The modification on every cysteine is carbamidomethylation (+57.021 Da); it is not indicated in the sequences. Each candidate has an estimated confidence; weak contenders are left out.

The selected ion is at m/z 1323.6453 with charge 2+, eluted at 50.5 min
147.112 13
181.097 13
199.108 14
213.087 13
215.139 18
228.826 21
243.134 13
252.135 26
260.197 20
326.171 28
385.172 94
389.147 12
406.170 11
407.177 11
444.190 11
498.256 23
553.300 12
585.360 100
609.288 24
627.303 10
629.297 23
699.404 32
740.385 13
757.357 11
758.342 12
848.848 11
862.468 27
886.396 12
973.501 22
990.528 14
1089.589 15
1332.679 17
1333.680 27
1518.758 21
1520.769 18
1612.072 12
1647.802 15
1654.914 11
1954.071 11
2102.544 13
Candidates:
1. ELPTADLMQEWGDAVQYNPDIIK | very strong
Chemical formula: C118H180N28O39S
Mass error: +2.9 ppm
Bond coverage: 13 of 22
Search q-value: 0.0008
Observed mass: 2645.276 Da
Order not fixed by the main ion series: E1-L2, P3-D6, M8-Q9, G12-A14, P19-I21
Peaks accounted for: y1+ = 147.112, internal-PT-H2O = 181.097, internal-PT = 199.108, internal-PD = 213.087, a2+ = 215.139, b2+ = 243.134, y2+ = 260.197, internal-PDI = 326.171, internal-PTAD = 385.172, internal-MQE = 389.147, internal-QYN = 406.170, internal-QEW = 444.190, internal-PTADL = 498.256, y5+ = 585.360, b6-H2O+ = 609.288, b6+ = 627.303, internal-PTADLM = 629.297, y6+ = 699.404, b7+ = 740.385, y7+ = 862.468, y8-NH3+ = 973.501, y8+ = 990.528, y9+ = 1089.589, y12+ = 1332.679, y12+ isotope = 1333.680, y13+ = 1518.758, y14+ = 1647.802

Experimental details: The sample was digested using trypsin. MS used: Q Exactive.